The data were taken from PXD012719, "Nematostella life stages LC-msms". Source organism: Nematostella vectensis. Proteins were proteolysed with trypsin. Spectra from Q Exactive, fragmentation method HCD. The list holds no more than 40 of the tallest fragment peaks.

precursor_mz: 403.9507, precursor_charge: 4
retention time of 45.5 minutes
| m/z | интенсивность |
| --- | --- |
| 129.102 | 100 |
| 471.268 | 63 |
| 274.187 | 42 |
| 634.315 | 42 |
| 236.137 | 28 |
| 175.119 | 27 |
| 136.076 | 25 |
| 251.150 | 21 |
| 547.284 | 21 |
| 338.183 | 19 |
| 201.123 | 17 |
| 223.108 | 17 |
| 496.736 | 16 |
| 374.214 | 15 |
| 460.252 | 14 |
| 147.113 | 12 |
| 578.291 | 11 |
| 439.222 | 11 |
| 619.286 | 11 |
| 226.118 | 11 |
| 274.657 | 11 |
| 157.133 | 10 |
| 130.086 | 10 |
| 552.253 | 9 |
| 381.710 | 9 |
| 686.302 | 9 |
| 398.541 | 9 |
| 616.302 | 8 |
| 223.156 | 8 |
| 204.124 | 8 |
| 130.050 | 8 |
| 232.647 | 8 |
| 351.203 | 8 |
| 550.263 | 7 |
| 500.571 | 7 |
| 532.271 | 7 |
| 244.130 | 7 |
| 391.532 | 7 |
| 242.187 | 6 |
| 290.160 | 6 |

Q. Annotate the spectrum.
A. 175.119 -> y1 +R; 274.187 -> y2 +V; 460.252 -> y4 +GE; 547.284 -> y5 +S; 634.315 -> y6 +S; 381.710 -> y7 2+ +K; 439.222 -> y8 2+ +D; 496.736 -> y9 2+ +D; 686.302 -> y12 2+ +SYE; 500.571 -> y13 3+ +K; 242.187 -> b2 +LK; 616.302 -> y6-H2O; 552.253 -> y10-H2O 2+; 136.076 -> immonium Y

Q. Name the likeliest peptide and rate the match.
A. LKSYEDDKSSGEVR
Confidence: 0.99

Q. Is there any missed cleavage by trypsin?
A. 2 in total, after K2 and K8.

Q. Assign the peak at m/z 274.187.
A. m/z 274.187 represents y2, namely the last 2 residues (VR), charge 1+.

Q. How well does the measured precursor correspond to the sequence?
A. Expected m/z 403.9508; deviation -0.2 ppm.

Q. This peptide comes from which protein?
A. Hypoxanthine phosphoribosyltransferase (NEMVEDRAFT_v1g131270, A7STM7), residues 92 to 105.